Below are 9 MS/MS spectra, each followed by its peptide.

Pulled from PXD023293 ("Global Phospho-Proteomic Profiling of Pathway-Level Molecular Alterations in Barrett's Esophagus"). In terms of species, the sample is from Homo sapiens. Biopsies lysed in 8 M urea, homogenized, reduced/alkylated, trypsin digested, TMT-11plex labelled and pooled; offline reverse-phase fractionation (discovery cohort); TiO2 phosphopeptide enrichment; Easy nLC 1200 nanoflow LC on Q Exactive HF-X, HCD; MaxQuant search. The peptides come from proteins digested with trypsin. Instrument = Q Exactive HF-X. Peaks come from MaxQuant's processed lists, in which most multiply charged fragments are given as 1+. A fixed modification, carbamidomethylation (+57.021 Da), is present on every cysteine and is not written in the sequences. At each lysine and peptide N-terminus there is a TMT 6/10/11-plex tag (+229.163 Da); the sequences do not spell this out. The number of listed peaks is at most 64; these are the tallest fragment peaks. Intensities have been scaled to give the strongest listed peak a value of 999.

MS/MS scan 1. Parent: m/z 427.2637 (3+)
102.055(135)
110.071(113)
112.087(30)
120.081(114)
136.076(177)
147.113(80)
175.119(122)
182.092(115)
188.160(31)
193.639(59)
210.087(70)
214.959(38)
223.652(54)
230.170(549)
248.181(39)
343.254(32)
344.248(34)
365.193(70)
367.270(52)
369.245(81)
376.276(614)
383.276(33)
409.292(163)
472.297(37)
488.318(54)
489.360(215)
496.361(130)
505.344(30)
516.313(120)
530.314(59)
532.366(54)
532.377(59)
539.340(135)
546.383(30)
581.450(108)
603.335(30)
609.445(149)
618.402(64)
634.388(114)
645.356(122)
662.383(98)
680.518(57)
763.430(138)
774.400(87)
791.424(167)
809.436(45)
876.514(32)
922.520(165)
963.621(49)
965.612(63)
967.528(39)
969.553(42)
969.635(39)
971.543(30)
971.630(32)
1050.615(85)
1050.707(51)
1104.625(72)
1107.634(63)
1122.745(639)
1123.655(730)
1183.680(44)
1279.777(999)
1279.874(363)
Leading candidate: GVFNSGLK, 0.90
Elemental formula: C53[13C]8H100N12[15N]2O15 | Mass error: -0.7 ppm | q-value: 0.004 | Protein: Succinate--CoA ligase [GDP-forming] subunit beta, mitochondrial (SUCLG2, Q96I99) | Residues: 94-101 | Neutral mass: 1278.769 Da | Order not fixed by the main ion series: G1-S5
Matched peaks: 120.081 [imm(F)], 230.170 [whole tag], 376.276 [y1], 489.360 [y2], 546.383 [y3], 763.430 [a6], 774.400 [b6-NH3], 791.424 [b6], 876.514 [y6-H2O], 1279.777 [prec]

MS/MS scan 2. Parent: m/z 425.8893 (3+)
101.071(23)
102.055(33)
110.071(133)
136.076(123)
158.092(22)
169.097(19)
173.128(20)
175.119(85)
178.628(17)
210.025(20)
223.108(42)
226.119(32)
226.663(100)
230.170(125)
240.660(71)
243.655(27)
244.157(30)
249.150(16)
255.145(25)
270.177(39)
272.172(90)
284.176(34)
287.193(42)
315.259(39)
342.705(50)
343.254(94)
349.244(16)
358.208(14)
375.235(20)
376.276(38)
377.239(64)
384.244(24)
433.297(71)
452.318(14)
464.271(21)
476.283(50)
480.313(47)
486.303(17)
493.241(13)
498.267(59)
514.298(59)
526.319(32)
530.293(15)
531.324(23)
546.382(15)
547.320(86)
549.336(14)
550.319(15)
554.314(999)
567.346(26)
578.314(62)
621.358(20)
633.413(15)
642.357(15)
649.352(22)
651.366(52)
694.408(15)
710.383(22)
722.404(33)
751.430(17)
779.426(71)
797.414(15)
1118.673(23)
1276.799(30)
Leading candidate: FSNAEPEPR, 0.90
Elemental formula: C53[13C]4H87N14[15N]O18 | Mass error: +0.2 ppm | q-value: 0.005 | Protein: Septin-8 (SEPTIN8, Q92599) | Residues: 9-17 | Neutral mass: 1274.646 Da | Order not fixed by the main ion series: P6-E7
Matched peaks: 102.055 [imm(E)], 158.092 [y1-NH3], 175.119 [y1], 230.170 [whole tag], 255.145 [y2-NH3], 272.172 [y2], 349.244 [a1], 377.239 [b1], 464.271 [b2], 498.267 [y4], 550.319 [a3], 578.314 [b3], 621.358 [a4], 649.352 [b4]

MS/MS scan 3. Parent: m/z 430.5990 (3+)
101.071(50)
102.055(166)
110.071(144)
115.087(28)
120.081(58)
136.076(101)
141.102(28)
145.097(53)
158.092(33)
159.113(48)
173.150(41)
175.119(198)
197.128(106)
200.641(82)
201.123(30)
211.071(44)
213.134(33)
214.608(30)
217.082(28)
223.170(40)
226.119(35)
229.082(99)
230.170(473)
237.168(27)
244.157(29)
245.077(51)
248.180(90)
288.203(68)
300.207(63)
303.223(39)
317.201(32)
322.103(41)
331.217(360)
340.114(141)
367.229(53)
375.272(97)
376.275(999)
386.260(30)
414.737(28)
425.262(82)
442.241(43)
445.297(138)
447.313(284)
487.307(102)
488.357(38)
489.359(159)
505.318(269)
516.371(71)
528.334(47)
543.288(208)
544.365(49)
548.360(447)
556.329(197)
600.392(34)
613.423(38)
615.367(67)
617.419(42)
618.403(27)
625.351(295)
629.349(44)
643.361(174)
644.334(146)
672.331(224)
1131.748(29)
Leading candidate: TPQSVTAK, 0.99
Elemental formula: C51[13C]8H102N12[15N]2O17 | Mass error: -0.4 ppm | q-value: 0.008 | Protein: Protein LYRIC (MTDH, Q86UE4) | Residues: 143-150 | Neutral mass: 1288.775 Da | Order not fixed by the main ion series: P2-Q3
Matched peaks: 101.071 [imm(Q)], 230.170 [whole tag], 303.223 [a1], 331.217 [b1], 376.275 [y1], 447.313 [y2], 528.334 [a3], 548.360 [y3], 556.329 [b3], 615.367 [a4], 625.351 [b4-H2O], 643.361 [b4]

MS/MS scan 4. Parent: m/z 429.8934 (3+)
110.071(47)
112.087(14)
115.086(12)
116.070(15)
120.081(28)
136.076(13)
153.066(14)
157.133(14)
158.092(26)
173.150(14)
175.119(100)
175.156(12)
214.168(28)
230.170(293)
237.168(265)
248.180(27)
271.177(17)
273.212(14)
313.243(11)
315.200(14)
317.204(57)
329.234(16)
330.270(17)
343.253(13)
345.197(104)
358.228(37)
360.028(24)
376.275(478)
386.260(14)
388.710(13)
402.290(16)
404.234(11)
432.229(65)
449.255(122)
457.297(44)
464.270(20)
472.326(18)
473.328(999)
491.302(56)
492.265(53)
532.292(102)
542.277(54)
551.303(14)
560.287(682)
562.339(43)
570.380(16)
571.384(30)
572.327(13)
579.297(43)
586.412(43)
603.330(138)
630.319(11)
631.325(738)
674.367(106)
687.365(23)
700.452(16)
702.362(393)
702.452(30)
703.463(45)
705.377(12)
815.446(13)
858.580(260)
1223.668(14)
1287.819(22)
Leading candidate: DFSM[+15.9949]ADK, 0.90
Elemental formula: C50[13C]8H92N10[15N]2O18S | Mass error: +0.1 ppm | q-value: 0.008 | Protein: Coatomer subunit beta' (COPB2, P35606) | Residues: 602-608 | Neutral mass: 1286.658 Da | Order not fixed by the main ion series: none
Matched peaks: 120.081 [imm(F)], 230.170 [whole tag], 317.204 [a1], 345.197 [b1], 376.275 [y1], 464.270 [a2], 491.302 [y2], 492.265 [b2], 551.303 [a3], 562.339 [y3], 579.297 [b3]

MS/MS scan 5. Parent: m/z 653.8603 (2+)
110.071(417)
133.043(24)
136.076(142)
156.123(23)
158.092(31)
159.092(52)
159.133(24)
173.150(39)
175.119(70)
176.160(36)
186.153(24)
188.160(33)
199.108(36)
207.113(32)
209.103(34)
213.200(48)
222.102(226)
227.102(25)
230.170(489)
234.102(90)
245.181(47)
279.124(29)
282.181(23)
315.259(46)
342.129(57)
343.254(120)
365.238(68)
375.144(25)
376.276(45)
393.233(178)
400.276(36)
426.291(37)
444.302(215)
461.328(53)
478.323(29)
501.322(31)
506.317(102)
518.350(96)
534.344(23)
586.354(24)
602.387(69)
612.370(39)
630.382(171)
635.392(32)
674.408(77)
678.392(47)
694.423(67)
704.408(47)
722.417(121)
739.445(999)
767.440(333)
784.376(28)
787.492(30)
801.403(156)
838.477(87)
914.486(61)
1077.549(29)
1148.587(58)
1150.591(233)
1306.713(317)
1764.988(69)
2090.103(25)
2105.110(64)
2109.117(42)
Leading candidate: YLPALQGCR, 0.99
Elemental formula: C55[13C]4H96N15[15N]O15S | Mass error: -0.4 ppm | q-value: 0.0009 | Neutral mass: 1305.706 Da | Order not fixed by the main ion series: P3-A4, Q6-C8
Matched peaks: 133.043 [imm(C(cam))], 136.076 [imm(Y)], 158.092 [y1-NH3], 175.119 [y1], 230.170 [whole tag], 365.238 [a1], 375.144 [y3-NH3], 393.233 [b1], 478.323 [a2], 506.317 [b2], 674.408 [b4], 784.376 [y7-NH3], 787.492 [b5], 801.403 [y7], 914.486 [y8], 1306.713 [prec]

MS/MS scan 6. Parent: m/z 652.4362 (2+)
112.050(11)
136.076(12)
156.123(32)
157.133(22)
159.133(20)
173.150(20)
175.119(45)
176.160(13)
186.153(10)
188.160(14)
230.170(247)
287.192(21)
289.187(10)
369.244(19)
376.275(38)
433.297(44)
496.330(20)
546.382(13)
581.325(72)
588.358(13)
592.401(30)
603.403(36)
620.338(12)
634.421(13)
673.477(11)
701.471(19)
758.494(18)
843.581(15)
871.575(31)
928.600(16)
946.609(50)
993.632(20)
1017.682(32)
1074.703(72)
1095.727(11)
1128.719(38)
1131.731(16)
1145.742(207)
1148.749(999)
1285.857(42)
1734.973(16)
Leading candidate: GGKGLGK, 0.90
Elemental formula: C50[13C]12H109N12[15N]3O14 | Mass error: -1.0 ppm | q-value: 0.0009 | Protein: Histone H4 (H4C1, P62805) | Residues: 7-13 | Neutral mass: 1302.858 Da | Order not fixed by the main ion series: G2-K3
Matched peaks: 230.170 [whole tag], 287.192 [b1], 376.275 [y1], 433.297 [y2], 546.382 [y3], 603.403 [y4], 673.477 [a3], 701.471 [b3], 758.494 [b4], 843.581 [a5], 871.575 [b5], 928.600 [b6], 1017.682 [y6]

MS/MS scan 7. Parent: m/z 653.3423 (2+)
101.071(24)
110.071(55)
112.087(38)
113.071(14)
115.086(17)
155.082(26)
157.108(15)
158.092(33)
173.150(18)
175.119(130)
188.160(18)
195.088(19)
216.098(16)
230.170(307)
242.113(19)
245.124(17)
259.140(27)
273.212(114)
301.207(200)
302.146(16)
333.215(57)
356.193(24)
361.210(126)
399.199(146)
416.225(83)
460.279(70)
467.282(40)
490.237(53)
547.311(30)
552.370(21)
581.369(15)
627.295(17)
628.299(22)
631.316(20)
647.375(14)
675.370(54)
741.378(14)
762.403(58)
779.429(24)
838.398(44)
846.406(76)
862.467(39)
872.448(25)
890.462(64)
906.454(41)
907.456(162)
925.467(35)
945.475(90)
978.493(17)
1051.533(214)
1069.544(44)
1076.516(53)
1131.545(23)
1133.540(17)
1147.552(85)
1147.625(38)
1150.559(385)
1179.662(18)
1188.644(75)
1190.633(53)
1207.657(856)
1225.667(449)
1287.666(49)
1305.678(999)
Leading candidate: MVSQSQPGSR, 0.99
Elemental formula: C50[13C]4H93N16[15N]O18S | Mass error: -0.7 ppm | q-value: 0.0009 | Protein: CLIP-associating protein 2 (CLASP2, O75122) | Residues: 451-460 | Neutral mass: 1304.670 Da | Order not fixed by the main ion series: P7-S9
Matched peaks: 101.071 [imm(Q)], 112.087 [imm(R-NH3)], 157.108 [y1-H2O], 158.092 [y1-NH3], 175.119 [y1], 230.170 [whole tag], 245.124 [y2-NH3], 302.146 [y3-NH3], 333.215 [a1], 361.210 [b1], 399.199 [y4-NH3], 416.225 [y4], 460.279 [b2], 547.311 [b3], 631.316 [y6], 647.375 [a4], 675.370 [b4], 762.403 [b5], 846.406 [y8], 862.467 [a6], 872.448 [b6-H2O], 890.462 [b6], 945.475 [y9], 1305.678 [prec]

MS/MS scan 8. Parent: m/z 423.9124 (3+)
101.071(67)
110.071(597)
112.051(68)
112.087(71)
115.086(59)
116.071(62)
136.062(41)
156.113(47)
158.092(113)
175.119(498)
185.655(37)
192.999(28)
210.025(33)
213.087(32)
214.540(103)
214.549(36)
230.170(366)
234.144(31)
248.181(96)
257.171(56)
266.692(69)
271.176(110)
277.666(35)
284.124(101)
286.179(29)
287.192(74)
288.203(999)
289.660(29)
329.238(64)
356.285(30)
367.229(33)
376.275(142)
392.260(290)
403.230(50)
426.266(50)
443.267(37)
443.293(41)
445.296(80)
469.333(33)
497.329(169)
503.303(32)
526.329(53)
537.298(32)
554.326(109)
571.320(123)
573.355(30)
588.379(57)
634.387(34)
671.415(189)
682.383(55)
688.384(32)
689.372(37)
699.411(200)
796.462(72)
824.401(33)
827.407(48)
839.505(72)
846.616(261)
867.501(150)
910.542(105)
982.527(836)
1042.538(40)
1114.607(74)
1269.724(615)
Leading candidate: RGQQPADLR, 0.98
Elemental formula: C50[13C]4H93N18[15N]O16 | Mass error: +0.1 ppm | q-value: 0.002 | Protein: Autophagy-related protein 2 homolog A (ATG2A, Q2TAZ0) | Residues: 1840-1848 | Neutral mass: 1268.715 Da | Order not fixed by the main ion series: R1-G2
Matched peaks: 101.071 [imm(Q)], 112.087 [imm(R-NH3)], 158.092 [y1-NH3], 175.119 [y1], 230.170 [whole tag], 271.176 [y2-NH3], 277.666 [b3-NH3^2], 284.124 [int. PAD], 286.179 [b3^2], 288.203 [y2], 403.230 [y3], 426.266 [b2-NH3], 443.293 [b2], 554.326 [b3-NH3], 571.320 [y5], 671.415 [a4], 682.383 [b4-NH3], 699.411 [b4], 796.462 [b5], 839.505 [a6], 867.501 [b6], 982.527 [b7], 1269.724 [prec]

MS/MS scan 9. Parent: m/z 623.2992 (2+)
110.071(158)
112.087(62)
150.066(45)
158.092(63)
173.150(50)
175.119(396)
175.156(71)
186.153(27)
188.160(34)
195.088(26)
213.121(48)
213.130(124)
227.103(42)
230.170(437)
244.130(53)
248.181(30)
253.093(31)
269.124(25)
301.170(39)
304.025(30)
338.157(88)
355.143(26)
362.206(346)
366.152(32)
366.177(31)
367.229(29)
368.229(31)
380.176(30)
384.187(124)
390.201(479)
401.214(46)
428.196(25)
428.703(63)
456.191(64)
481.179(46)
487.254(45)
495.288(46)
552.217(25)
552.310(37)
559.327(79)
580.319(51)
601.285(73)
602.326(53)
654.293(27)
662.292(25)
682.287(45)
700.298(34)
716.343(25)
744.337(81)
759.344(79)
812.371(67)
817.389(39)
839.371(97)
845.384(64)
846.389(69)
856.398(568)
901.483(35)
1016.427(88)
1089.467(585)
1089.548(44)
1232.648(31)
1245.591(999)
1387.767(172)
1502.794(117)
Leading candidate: CPPCTPER, 0.99
Elemental formula: C48[13C]4H85N14[15N]O16S2 | Mass error: -0.5 ppm | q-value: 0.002 | Protein: Insulin-like growth factor-binding protein 2 (IGFBP2, P18065) | Residues: 42-49 | Neutral mass: 1244.584 Da | Order not fixed by the main ion series: P6-E7
Matched peaks: 112.087 [imm(R-NH3)], 158.092 [y1-NH3], 175.119 [y1], 230.170 [whole tag], 355.143 [int. PPC], 362.206 [a1], 380.176 [y6^2], 384.187 [y3-NH3], 390.201 [b1], 401.214 [y3], 428.703 [y7^2], 456.191 [int. PPCT], 487.254 [b2], 662.292 [y5], 682.287 [int. PPCTPE], 716.343 [a4], 744.337 [b4], 759.344 [y6], 817.389 [a5], 839.371 [y7-NH3], 845.384 [b5], 846.389 [b5 iso1], 856.398 [y7], 1245.591 [prec]